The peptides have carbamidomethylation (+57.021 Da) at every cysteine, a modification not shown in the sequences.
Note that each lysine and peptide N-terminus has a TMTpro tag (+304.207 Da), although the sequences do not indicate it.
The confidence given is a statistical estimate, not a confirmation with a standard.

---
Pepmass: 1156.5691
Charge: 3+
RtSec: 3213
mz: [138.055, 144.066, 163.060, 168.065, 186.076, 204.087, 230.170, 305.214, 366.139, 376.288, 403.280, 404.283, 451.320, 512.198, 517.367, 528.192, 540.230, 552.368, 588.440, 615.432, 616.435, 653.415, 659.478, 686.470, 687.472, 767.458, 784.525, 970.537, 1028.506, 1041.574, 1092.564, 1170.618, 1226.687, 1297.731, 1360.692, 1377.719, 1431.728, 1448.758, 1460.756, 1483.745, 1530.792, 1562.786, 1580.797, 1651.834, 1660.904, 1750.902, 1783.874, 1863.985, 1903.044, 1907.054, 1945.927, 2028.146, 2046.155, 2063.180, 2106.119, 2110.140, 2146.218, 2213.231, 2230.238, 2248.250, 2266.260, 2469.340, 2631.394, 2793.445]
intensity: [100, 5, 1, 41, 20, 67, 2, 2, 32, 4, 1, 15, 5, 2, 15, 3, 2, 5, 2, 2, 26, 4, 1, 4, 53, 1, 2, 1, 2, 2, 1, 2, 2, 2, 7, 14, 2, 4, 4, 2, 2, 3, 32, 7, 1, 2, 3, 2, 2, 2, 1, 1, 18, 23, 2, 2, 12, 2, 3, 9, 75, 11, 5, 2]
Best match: no peptide assigned

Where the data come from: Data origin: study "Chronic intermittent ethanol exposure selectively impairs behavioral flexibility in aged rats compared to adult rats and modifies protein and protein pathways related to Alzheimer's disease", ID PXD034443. Sample species: Rattus norvegicus. Conditions of this sample: material: hippocampus; time: aged (70 weeks old at start); tmt mix: ethanol gavage and water gavage rats; fraction: 2. Proteolysis was carried out with trypsin. For these measurements the instrument was Q Exactive HF.